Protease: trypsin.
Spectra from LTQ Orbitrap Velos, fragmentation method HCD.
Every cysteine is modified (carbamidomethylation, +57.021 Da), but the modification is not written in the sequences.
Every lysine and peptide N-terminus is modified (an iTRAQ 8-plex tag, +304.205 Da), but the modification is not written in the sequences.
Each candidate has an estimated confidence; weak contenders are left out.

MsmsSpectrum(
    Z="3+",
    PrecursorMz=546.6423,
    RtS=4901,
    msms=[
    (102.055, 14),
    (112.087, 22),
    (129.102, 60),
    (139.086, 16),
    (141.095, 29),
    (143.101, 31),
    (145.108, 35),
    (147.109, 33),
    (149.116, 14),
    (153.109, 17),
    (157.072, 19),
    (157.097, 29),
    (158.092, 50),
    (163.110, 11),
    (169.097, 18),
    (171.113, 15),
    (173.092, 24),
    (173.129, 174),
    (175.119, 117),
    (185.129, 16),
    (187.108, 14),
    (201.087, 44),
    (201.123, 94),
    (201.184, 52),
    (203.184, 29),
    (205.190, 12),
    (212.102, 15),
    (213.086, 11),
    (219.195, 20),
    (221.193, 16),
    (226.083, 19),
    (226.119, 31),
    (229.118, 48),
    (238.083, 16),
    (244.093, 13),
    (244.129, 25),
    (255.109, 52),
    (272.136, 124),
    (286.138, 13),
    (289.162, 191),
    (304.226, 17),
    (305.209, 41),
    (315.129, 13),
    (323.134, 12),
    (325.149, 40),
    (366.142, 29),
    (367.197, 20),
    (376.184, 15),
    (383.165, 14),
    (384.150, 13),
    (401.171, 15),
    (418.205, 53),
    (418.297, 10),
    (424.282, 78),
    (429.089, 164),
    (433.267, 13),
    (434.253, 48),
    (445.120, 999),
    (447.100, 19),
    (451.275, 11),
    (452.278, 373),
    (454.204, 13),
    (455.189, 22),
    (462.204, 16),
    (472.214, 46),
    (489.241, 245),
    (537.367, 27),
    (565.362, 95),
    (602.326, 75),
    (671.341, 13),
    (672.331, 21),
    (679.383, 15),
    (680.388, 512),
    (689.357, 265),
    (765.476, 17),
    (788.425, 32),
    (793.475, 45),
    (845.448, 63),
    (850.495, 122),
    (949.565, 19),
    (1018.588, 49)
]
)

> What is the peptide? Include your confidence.
FLDLGVSIAENR
Confidence: 99%
Competing matches: -

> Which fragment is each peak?
imm E	102.055
imm R-NH3	112.087
int(GV-CO)	129.102
int(GV)	157.097
y1-NH3	158.092
int(VS-H2O)	169.097
int(LG)	171.113
int(AE-CO)	173.092
int(SI-CO)	173.129
y1	175.119
int(IA)	185.129
int(VS)	187.108
int(AE)	201.087
int(SI)	201.123
int(EN-H2O)	226.083
int(GVS-H2O)	226.119
int(LD)	229.118
int(EN)	244.093
int(GVS)	244.129
y2-NH3	272.136
int(DLG)	286.138
y2	289.162
intact tag	305.209
int(AEN)	315.129
y3	418.205
a1	424.282
b1	452.278
y4-NH3	472.214
y4	489.241
a2	537.367
b2	565.362
y5	602.326
y6-H2O	671.341
y6-NH3	672.331
b3	680.388
y6	689.357
a4	765.476
y7	788.425
b4	793.475
y8	845.448
b5	850.495
b6	949.565
b7-H2O	1018.588

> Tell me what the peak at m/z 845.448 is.
What appears at m/z 845.448 is y8, namely the last 8 residues (GVSIAENR), charge 1+.

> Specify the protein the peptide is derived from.
RanBP-type and C3HC4-type zinc finger-containing protein 1 (Rbck1, Q62921, Rattus norvegicus), residues 351 to 362.

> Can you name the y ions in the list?
y1, y2, y3, y4, y5, y6, y7 and y8.

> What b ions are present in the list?
b1, b2, b3, b4, b5 and b6.